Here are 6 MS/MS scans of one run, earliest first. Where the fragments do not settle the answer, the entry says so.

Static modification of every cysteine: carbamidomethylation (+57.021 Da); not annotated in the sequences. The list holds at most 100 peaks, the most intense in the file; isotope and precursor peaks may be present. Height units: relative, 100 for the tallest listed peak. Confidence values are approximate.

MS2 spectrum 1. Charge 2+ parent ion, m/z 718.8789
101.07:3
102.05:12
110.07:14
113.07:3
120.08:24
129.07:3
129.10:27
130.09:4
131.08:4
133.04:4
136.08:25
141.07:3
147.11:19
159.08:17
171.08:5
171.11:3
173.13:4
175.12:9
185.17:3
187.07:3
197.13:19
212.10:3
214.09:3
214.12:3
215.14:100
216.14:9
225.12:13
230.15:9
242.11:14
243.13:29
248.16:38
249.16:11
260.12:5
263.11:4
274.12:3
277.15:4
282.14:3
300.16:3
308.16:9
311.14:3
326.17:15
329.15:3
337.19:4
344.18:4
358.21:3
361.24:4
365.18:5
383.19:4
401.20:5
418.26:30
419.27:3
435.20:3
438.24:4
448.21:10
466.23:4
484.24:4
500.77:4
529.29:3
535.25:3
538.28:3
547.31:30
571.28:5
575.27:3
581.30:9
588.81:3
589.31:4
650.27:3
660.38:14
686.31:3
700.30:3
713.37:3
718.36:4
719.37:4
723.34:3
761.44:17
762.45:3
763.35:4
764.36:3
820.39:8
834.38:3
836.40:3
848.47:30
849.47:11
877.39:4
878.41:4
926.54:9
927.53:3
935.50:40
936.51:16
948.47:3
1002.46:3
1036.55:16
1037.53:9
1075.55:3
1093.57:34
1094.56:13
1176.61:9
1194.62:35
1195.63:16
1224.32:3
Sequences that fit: no reliable match
Measured neutral mass: 1435.743 Da

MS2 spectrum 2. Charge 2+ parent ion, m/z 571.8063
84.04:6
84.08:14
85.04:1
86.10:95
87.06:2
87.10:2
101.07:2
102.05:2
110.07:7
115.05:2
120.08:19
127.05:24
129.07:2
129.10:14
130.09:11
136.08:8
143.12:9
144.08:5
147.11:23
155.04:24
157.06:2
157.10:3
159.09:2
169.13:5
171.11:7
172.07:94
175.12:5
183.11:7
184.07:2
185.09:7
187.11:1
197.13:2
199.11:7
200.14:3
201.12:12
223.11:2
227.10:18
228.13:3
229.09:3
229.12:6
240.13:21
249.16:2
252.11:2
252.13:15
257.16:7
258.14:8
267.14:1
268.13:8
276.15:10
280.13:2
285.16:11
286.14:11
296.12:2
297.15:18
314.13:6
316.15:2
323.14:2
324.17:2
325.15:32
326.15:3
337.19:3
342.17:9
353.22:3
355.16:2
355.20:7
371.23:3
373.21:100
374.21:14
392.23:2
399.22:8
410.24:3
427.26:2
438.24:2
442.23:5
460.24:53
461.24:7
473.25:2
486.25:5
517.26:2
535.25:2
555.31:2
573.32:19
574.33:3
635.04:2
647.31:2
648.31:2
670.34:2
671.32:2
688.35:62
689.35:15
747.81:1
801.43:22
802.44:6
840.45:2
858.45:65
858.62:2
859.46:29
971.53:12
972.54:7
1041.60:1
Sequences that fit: unknown
Measured neutral mass: 1141.598 Da

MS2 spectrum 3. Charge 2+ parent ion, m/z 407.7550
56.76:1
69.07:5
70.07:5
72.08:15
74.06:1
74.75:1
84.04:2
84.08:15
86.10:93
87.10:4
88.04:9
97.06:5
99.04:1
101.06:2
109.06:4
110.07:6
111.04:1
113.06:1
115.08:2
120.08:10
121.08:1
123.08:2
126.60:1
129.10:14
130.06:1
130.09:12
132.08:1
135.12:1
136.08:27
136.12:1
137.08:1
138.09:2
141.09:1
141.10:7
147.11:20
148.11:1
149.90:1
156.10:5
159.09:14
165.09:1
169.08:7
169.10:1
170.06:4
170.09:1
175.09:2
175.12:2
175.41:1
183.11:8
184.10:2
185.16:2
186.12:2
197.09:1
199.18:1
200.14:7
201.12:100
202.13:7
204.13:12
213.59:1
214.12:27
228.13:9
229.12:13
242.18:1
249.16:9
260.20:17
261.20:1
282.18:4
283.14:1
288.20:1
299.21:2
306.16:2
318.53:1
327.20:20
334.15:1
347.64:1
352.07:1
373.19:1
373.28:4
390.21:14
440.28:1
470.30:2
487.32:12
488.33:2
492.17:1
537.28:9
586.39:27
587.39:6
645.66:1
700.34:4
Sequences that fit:
#1 LDVNILK 0.40
#2 LDVNIIK 0.40
#3 anything else 0.20
Measured neutral mass: 813.495 Da
Fragment assignments, taking the likeliest candidate:
147.11 y1 +K
260.20 y2 +L
373.28 y3 +I
487.32 y4 +N
586.39 y5 +V
229.12 b2 +LD
129.10 y1-H2O
130.09 y1-NH3
242.18 y2-H2O
470.30 y4-NH3
201.12 a2
186.12 int. VN-CO
200.14 int. NI-CO
214.12 int. VN
228.13 int. NI
327.20 int. VNI
440.28 int. VNIL
72.08 imm(V)
84.08 imm(K-NH3)
86.10 imm(L/I)
88.04 imm(D)
87.10 imm(L/I) iso1
148.11 y1 iso1
202.13 a2 iso1
261.20 y2 iso1
488.33 y4 iso1
587.39 y5 iso1

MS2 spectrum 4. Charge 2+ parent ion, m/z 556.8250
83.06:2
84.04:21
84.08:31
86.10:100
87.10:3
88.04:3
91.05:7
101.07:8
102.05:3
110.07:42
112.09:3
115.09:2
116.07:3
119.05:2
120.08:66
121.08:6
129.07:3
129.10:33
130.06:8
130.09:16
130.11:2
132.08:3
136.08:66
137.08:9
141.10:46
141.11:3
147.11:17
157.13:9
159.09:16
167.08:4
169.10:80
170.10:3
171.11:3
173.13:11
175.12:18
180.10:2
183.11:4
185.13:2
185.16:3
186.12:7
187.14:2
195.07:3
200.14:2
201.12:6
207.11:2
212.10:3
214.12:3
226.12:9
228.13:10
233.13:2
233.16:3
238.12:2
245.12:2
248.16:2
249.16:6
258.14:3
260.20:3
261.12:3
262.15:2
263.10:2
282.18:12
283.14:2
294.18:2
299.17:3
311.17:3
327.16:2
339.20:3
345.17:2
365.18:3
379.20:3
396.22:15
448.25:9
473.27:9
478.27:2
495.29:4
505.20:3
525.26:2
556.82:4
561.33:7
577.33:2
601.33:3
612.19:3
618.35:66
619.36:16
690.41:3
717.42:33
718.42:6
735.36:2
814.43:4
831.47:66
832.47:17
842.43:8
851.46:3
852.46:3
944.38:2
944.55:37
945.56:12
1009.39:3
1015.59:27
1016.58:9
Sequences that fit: not identified
Measured neutral mass: 1111.635 Da

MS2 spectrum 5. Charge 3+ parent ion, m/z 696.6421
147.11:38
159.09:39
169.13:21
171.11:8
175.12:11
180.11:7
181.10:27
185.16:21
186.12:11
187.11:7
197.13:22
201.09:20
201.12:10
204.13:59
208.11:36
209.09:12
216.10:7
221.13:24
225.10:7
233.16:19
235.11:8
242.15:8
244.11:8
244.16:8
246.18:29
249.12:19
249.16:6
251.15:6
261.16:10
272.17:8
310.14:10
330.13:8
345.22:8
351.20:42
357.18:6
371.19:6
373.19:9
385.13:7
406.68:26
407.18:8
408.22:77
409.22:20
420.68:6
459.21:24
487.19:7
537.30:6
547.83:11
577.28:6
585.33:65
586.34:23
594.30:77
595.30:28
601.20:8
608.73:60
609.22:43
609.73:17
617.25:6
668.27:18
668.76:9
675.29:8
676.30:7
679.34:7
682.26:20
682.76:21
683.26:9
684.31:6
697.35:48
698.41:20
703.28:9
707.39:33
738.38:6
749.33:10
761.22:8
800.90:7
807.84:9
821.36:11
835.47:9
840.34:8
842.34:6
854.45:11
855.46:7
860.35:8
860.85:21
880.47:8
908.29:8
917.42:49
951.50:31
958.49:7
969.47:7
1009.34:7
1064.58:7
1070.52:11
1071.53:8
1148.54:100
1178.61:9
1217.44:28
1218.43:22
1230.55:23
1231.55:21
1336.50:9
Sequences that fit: unknown
Measured neutral mass: 2086.904 Da

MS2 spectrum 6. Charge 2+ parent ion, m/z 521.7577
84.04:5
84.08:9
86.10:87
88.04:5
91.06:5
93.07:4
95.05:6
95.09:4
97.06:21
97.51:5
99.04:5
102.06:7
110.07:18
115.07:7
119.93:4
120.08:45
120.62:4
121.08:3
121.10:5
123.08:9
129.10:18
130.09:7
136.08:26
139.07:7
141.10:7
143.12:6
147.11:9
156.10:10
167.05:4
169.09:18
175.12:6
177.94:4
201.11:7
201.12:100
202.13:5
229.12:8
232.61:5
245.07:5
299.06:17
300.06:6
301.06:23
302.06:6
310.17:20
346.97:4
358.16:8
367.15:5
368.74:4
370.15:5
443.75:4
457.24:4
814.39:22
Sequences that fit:
#1 DIEDLFYK 0.50
#2 anything else 0.50
Measured neutral mass: 1041.501 Da
Fragment assignments:
147.11 y1 +K
310.17 y2 +Y
457.24 y3 +F
814.39 y6 +EDL
229.12 b2 +DI
358.16 b3 +E
129.10 y1-H2O
130.09 y1-NH3
88.04 a1
201.12 a2
245.07 int. ED
84.04 imm(E-H2O)
84.08 imm(K-NH3)
86.10 imm(L/I)
102.06 imm(E)
120.08 imm(F)
136.08 imm(Y)
121.08 imm(F) iso1
202.13 a2 iso1

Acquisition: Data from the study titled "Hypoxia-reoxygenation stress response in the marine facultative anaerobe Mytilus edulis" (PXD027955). The specimen is from Mytilus edulis. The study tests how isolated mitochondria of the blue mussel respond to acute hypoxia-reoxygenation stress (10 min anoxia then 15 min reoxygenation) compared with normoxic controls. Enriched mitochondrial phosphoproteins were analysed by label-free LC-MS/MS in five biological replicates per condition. Experimental condition: material: digestive gland mitochondria; extract: phosphoprotein enrichment; treatment: normoxic control. Digestion protease: trypsin. The instrument was Q Exactive.